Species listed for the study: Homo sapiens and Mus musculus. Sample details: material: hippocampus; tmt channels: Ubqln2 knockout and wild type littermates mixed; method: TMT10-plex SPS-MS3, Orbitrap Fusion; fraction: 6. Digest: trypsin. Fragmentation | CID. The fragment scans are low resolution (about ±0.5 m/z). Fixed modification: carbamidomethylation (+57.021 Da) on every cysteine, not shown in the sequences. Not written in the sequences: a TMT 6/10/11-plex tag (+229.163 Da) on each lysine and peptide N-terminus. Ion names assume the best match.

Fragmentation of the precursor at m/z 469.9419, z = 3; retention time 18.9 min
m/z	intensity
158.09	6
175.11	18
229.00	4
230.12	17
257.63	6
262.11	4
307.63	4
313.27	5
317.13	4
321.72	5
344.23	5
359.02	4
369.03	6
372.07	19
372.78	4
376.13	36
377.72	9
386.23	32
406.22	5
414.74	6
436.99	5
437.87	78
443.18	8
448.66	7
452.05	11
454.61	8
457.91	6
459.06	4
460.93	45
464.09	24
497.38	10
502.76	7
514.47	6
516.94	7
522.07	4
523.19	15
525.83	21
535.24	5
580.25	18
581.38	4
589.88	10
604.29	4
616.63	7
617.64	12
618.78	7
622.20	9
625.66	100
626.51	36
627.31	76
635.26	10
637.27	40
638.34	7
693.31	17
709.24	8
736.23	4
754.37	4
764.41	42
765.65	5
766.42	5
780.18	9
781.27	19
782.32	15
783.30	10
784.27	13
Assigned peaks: 376.13 = y1 +K, 523.19 = y2 +F, 262.11 = y2++, 580.25 = y3 +G, 637.27 = y4 +G, 414.74 = b5++, 443.18 = b6++ +G, 386.23 = b4++ or b1, 464.09 = parent-H2O+++, 581.38 = y3 iso1, 638.34 = y4 iso1
Likeliest peptide: RQQEGGFK (99%)
Elemental formula: C56[13C]8H104N16[15N]2O17 | Precursor mass error: +0.2 ppm | Share of listed intensity explained: 20% | Backbone bonds with an ion: 4 of 7 | From protein: Paraspeckle component 1 (Pspc1, Q8R326) | Residues: 373-380 | Protein's organism: Mus musculus | Residues the ladder does not order: R1-E4